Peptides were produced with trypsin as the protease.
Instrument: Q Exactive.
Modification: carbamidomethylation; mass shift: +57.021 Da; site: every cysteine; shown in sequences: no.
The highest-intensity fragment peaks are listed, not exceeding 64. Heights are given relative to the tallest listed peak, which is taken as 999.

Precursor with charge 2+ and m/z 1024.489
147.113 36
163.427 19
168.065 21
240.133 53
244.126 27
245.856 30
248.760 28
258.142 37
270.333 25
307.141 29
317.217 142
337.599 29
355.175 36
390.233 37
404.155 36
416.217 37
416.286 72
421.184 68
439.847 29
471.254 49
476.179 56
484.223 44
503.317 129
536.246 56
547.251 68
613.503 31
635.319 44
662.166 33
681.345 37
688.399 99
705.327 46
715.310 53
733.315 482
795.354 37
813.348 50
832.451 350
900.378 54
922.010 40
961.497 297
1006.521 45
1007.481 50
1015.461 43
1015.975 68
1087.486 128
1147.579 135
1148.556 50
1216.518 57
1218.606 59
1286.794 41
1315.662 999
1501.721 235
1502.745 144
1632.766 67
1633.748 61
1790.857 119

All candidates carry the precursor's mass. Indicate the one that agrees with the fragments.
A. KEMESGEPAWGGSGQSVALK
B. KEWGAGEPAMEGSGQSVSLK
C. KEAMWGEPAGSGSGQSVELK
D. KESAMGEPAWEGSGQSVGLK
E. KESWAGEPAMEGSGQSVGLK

The answer is KESAMGEPAWEGSGQSVGLK, option D.

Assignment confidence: high
Peak identities: 147.11: y1 | 240.13: b2-H2O | 244.13: internal-SVG | 258.14: b2 | 317.22: y3 | 355.18: internal-PAW | 416.22: b4 | 416.29: y4 | 503.32: y5 | 547.25: b5 | 688.40: y7 | 715.31: b7-H2O | 733.32: b7 | 813.35: b8-NH3 | 832.45: y9 | 961.50: y10 | 1015.98: precursor-NH3++ | 1087.49: b10 | 1147.58: y11 | 1216.52: b11 | 1218.61: y12 | 1315.66: y13 | 1501.72: y15 | 1632.77: y16 | 1790.86: y18